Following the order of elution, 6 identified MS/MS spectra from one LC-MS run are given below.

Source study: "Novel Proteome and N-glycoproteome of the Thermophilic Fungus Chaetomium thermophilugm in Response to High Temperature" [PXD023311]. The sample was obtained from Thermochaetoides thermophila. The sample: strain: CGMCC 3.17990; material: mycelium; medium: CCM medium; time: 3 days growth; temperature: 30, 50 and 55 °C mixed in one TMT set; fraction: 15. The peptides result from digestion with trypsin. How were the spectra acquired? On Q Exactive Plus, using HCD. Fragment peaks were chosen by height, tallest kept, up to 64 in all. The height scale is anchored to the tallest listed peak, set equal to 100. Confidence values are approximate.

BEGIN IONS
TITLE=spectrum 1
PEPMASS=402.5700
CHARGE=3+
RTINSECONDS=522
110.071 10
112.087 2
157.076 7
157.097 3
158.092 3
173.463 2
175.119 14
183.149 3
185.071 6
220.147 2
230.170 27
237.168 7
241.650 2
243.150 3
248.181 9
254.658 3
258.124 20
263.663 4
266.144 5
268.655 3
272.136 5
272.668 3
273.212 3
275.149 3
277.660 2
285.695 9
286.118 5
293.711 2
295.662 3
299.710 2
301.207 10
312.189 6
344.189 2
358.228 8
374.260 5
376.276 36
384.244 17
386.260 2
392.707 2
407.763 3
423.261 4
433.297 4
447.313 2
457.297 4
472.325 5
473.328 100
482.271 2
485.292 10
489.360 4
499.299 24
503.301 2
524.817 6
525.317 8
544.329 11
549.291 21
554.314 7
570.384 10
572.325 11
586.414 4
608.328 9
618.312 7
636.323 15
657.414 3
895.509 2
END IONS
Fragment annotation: 473.328 -> y2; 376.276 -> y1; 230.170 -> intact tag; 549.291 -> b3; 384.244 -> b2-H2O; 636.323 -> b4; 572.325 -> b4-CH4SO; 485.292 -> b3-CH4SO; 301.207 -> b1; 570.384 -> y3; 608.328 -> a4; 285.695 -> y3^2; 237.168 -> y2^2; 618.312 -> b4-H2O; 374.260 -> a2; 273.212 -> a1; 657.414 -> y4
Proposed sequence: [TMT6plex]-ATM[Oxidation]SPPK[TMT6plex]
Confidence: fairly high, 95%
Alternative assignments: n/a
Chemical formula: C47[13C]8H94N10[15N]2O15S; Calculated monoisotopic mass: 1204.6891 Da; Precursor mass error: -0.8 ppm; Explained intensity: 55%; From protein: Ribosomal protein (CTHT_0023560, G0S4Z9); Position in protein: 208-214

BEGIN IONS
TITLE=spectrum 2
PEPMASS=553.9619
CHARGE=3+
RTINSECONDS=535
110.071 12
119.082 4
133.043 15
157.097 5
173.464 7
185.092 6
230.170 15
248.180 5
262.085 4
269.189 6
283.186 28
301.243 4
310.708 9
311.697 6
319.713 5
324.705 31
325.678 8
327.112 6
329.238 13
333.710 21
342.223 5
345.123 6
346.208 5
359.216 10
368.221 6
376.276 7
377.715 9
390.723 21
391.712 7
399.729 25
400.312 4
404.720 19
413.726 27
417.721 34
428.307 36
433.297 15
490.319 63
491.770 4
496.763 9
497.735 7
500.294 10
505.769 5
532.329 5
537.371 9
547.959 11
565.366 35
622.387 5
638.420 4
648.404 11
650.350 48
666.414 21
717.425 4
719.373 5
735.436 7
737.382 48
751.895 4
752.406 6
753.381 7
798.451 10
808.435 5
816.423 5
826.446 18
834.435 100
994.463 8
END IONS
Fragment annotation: 834.435 -> y6; 490.319 -> y3; 737.382 -> y5; 650.350 -> y4; 428.307 -> b2; 565.366 -> b3; 417.721 -> y6^2; 324.705 -> b4-H2O^2; 283.186 -> b3^2; 413.726 -> b5^2; 333.710 -> b4^2; 666.414 -> b4; 404.720 -> b5-H2O^2; 826.446 -> b5; 433.297 -> y2; 230.170 -> intact tag; 133.043 -> C(cam) immonium; 329.238 -> b1; 110.071 -> H immonium; 547.959 -> parent-H2O^3; 648.404 -> b4-H2O; 798.451 -> a5; 496.763 -> b7-H2O^2; 537.371 -> a3; 325.678 -> y4^2; 994.463 -> y7; 376.276 -> y1; 497.735 -> y7^2; 185.092 -> internal PS; 327.112 -> internal C[Carbamidomethyl]PS-H2O; 345.123 -> internal C[Carbamidomethyl]PS; 816.423 -> y6-H2O; 808.435 -> b5-H2O; 719.373 -> y5-H2O; 505.769 -> b7^2; 157.097 -> internal PS-CO; 301.243 -> a1; 638.420 -> a4; 262.085 -> internal TC[Carbamidomethyl]; 400.312 -> a2
Proposed sequence: [TMT6plex]-VVHTC[Carbamidomethyl]PSC[Carbamidomethyl]GGK[TMT6plex]
Confidence: high, 99%
Alternative assignments: n/a
Chemical formula: C64[13C]8H120N18[15N]2O20S2; Calculated monoisotopic mass: 1658.8638 Da; Precursor mass error: +0.0 ppm; Explained intensity: 80%; From protein: Uncharacterized protein (CTHT_0063730, G0SEH1); Position in protein: 171-181

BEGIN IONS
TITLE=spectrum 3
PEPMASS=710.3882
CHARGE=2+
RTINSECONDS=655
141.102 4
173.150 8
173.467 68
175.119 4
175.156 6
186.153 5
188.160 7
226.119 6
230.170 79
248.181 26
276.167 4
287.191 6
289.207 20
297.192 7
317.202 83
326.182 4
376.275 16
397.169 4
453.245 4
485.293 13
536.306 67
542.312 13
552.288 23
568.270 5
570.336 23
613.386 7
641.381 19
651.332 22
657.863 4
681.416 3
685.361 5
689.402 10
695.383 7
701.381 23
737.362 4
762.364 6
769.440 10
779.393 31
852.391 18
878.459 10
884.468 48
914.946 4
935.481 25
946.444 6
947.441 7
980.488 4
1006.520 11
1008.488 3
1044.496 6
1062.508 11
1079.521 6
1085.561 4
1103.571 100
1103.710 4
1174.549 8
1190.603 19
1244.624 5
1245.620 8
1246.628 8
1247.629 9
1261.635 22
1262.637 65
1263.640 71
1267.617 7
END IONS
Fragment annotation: 1103.571 -> y8; 317.202 -> b1; 230.170 -> intact tag; 536.306 -> y2; 884.468 -> b7; 779.393 -> y4; 935.481 -> y6; 701.381 -> parent-H2O^2; 552.288 -> y8^2; 651.332 -> y3; 289.207 -> a1; 641.381 -> b5; 376.275 -> y1; 542.312 -> b4; 485.293 -> b3; 1006.520 -> y7; 878.459 -> y5; 769.440 -> b6; 613.386 -> a5; 1044.496 -> b8; 762.364 -> y4-NH3; 226.119 -> internal PAG; 568.270 -> internal PAGVQD; 453.245 -> internal PAGVQ; 1085.561 -> y8-H2O
Proposed sequence: [TMT6plex]-SPAGVQDC[Carbamidomethyl]K[TMT6plex]
Confidence: high, 99%
Alternative assignments: n/a
Chemical formula: C54[13C]8H104N14[15N]2O19S; Calculated monoisotopic mass: 1418.7593 Da; Precursor mass error: +1.8 ppm; Explained intensity: 57%; From protein: Putative complex I protein (CTHT_0011940, G0S110); Position in protein: 47-55

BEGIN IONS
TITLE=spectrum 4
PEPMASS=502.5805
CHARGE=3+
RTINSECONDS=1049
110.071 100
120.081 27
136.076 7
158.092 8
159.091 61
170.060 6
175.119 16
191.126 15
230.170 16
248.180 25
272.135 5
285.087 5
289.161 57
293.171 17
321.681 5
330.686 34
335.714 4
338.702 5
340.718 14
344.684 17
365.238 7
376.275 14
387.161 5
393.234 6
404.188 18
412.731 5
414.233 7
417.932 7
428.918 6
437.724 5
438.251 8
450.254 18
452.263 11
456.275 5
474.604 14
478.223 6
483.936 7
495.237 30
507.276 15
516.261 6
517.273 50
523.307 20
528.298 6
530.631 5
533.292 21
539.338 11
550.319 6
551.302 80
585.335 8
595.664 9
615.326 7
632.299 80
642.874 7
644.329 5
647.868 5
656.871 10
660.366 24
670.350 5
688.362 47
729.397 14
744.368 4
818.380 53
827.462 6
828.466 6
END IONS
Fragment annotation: 110.071 -> H immonium; 551.302 -> b3; 632.299 -> y6; 159.091 -> W immonium; 289.161 -> y3; 818.380 -> y7; 517.273 -> y5; 688.362 -> b4; 495.237 -> b6^2; 660.366 -> a4; 533.292 -> b3-H2O; 523.307 -> a3; 404.188 -> y4; 450.254 -> b2; 344.684 -> b4^2; 230.170 -> intact tag; 175.119 -> y1; 158.092 -> y1-NH3; 365.238 -> a1; 136.076 -> Y immonium; 478.223 -> y8^2; 393.234 -> b1; 387.161 -> y4-NH3; 437.724 -> b5^2; 670.350 -> b4-H2O; 272.135 -> y3-NH3
Proposed sequence: [TMT6plex]-YGTHWDLDGGR
Confidence: high, 99%
Alternative assignments: n/a
Chemical formula: C64[13C]4H97N18[15N]O20; Calculated monoisotopic mass: 1504.7262 Da; Precursor mass error: -4.3 ppm; Explained intensity: 67%; From protein: Ribosomal protein bL31m N-terminal domain-containing protein (CTHT_0068300, G0SH12); Position in protein: 131-141

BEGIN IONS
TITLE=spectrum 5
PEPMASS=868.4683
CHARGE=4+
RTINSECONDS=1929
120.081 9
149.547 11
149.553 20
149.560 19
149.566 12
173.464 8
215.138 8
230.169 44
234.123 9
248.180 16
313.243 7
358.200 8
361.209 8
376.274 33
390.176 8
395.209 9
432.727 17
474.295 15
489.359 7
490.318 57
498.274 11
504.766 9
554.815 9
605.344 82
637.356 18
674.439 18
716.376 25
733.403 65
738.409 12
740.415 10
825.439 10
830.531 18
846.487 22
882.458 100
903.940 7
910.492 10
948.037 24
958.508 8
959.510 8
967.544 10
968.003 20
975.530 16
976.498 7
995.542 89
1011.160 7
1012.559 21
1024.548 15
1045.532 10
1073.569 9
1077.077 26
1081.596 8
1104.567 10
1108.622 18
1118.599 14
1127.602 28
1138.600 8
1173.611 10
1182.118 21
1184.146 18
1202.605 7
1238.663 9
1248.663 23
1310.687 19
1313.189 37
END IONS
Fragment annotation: 882.458 -> b6; 995.542 -> b7; 605.344 -> y3; 733.403 -> y4; 490.318 -> y2; 230.169 -> intact tag; 1313.189 -> b19^2; 376.274 -> y1; 1127.602 -> b16^2; 1077.077 -> b15^2; 716.376 -> y4-NH3; 948.037 -> b13^2; 1248.663 -> b18^2; 846.487 -> y5; 1012.559 -> b14^2; 1182.118 -> y16^2; 1310.687 -> b10; 1108.622 -> b8; 1184.146 -> b17^2; 637.356 -> b3; 975.530 -> y6; 474.295 -> b2; 1024.548 -> y13^2; 1118.599 -> b16-H2O^2; 738.409 -> b4; 1173.611 -> y16-NH3^2; 967.544 -> a7; 825.439 -> b5; 1104.567 -> y7; 1238.663 -> y17^2; 361.209 -> b1; 959.510 -> y6-NH3+i; 958.508 -> y6-NH3; 1138.600 -> y15^2; 215.138 -> internal TL; 358.200 -> y4-H2O^2
Proposed sequence: [TMT6plex]-MIYTSGIISDINK[TMT6plex]EETLEELQDNK[TMT6plex]
Confidence: high, 99%
Alternative assignments: n/a
Chemical formula: C143[13C]12H255N32[15N]3O51S; Calculated monoisotopic mass: 3469.8471 Da; Precursor mass error: -0.9 ppm; Explained intensity: 75%; From protein: sphingolipid C(9)-methyltransferase (CTHT_0071450, G0SFN1); Position in protein: 225-248

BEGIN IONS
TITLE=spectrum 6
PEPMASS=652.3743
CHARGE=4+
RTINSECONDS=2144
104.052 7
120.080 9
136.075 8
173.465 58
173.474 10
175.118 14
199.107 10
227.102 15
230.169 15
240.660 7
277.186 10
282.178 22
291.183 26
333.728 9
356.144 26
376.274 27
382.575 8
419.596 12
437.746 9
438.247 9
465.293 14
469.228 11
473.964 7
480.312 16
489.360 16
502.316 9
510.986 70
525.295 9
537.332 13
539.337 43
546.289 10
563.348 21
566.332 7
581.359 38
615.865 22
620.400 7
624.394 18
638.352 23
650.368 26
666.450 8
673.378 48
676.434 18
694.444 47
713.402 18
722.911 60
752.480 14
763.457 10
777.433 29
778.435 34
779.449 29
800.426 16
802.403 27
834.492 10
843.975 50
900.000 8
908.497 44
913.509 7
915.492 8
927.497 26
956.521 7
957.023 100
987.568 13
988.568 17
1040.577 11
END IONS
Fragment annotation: 957.023 -> y14^2; 722.911 -> y10^2; 843.975 -> y12^2; 673.378 -> y9^2; 694.444 -> b4; 908.497 -> y13^2; 581.359 -> b3; 779.449 -> y11^2; 291.183 -> b3^2; 356.144 -> internal PEE; 638.352 -> y14^3; 282.178 -> b3-H2O^2; 615.865 -> y8^2; 563.348 -> b3-H2O; 676.434 -> b4-H2O; 480.312 -> b2; 230.169 -> intact tag; 227.102 -> internal PE; 175.118 -> y1; 469.228 -> internal LPEE; 199.107 -> internal PE-CO; 546.289 -> y4; 525.295 -> b7^2; 666.450 -> a4; 566.332 -> y7^2; 240.660 -> b2^2
Proposed sequence: [TMT6plex]-IHTLPEEIVDVIK[TMT6plex]DELER
Confidence: high, 99%
Alternative assignments: n/a
Chemical formula: C111[13C]8H198N26[15N]2O36; Calculated monoisotopic mass: 2605.4733 Da; Precursor mass error: -2.0 ppm; Explained intensity: 51%; From protein: Uncharacterized protein (CTHT_0001880, G0RZ67); Position in protein: 94-111
Another precursor seems to contribute: [TMT6plex]-LPDSAVDLIDEAAAAVR (3+), giving 713.402 -> b5; 802.403 -> y8; 915.492 -> y9; 927.497 -> b7; 1040.577 -> b8